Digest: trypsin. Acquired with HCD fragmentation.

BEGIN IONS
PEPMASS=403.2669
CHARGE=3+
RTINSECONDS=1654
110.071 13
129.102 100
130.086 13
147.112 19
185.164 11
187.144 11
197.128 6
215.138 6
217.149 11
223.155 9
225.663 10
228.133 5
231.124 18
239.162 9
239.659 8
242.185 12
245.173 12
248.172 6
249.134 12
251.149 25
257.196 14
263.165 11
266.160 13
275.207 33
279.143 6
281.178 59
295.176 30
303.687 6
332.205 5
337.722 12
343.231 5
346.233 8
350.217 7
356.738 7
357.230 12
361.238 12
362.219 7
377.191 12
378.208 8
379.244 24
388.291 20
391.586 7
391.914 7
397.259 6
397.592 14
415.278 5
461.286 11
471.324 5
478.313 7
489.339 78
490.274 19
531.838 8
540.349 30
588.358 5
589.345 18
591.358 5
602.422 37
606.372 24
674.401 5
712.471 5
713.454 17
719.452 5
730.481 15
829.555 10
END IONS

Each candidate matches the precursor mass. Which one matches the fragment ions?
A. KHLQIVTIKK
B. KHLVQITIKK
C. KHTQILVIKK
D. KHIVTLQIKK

B, which is KHLVQITIKK.

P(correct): 0.99
Marked peaks:
110.071	H immonium
129.102	y1-H2O
130.086	y1-NH3
147.112	y1
187.144	internal-IT-CO
197.128	internal-IT-H2O
215.138	internal-IT
223.155	internal-HL-CO
228.133	internal-VQ
239.659	b4++
242.185	internal-IK
245.173	y4++
249.134	b2-NH3
251.149	internal-HL
257.196	y2-H2O
266.160	b2
275.207	y2
295.176	b5-NH3++
303.687	b5++
343.231	internal-TIK
350.217	internal-HLV
356.738	y6-H2O++
357.230	y6-NH3++
361.238	b3-H2O
362.219	b3-NH3
379.244	b3
388.291	y3
397.259	p-H2O+++
397.592	p-NH3+++
415.278	y7++
461.286	b4-NH3
471.324	y4-H2O
478.313	b4
489.339	y4
531.838	y9-NH3++
540.349	y9++
588.358	b5-H2O
589.345	b5-NH3
602.422	y5
606.372	b5
712.471	y6-H2O
713.454	y6-NH3
719.452	b6
730.481	y6
829.555	y7